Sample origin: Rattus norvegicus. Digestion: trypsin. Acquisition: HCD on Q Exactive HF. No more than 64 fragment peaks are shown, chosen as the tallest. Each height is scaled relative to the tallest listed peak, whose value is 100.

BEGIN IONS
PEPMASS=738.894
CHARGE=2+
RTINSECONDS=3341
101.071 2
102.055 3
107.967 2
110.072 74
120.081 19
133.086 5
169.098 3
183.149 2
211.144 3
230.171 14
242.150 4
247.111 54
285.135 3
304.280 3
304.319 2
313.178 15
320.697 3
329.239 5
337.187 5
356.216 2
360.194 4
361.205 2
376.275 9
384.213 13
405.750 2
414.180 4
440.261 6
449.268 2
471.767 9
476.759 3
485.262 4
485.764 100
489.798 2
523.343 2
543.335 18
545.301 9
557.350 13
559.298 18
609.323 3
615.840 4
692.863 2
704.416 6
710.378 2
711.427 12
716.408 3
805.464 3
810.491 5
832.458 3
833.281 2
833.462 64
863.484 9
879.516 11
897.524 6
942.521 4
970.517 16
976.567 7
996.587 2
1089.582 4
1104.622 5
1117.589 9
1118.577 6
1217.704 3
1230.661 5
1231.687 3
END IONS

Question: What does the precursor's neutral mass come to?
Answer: 1475.773 Da, calculated as (m/z − 1.00728) × 2.

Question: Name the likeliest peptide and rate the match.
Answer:
1. [TMT6plex]-VLDFEHFLPM: 99%

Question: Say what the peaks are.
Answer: 102.055 (imm. E), 110.072 (imm. H), 120.081 (imm. F), 183.149 (int. LP-CO), 211.144 (int. LP), 230.171 (tag ion), 247.111 (y2), 285.135 (int. HF), 329.239 (b1), 360.194 (y3), 414.180 (int. FEH), 476.759 (b6-H2O++), 485.764 (b6++), 557.350 (b3), 559.298 (b7++), 615.840 (b8++), 704.416 (b4), 805.464 (a5), 833.462 (b5), 942.521 (a6), 970.517 (b6), 1117.589 (b7), 1230.661 (b8)

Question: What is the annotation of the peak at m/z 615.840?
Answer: The peak at m/z 615.840 comes from b8++, that is, the first 8 residues (VLDFEHFL), charge 2+.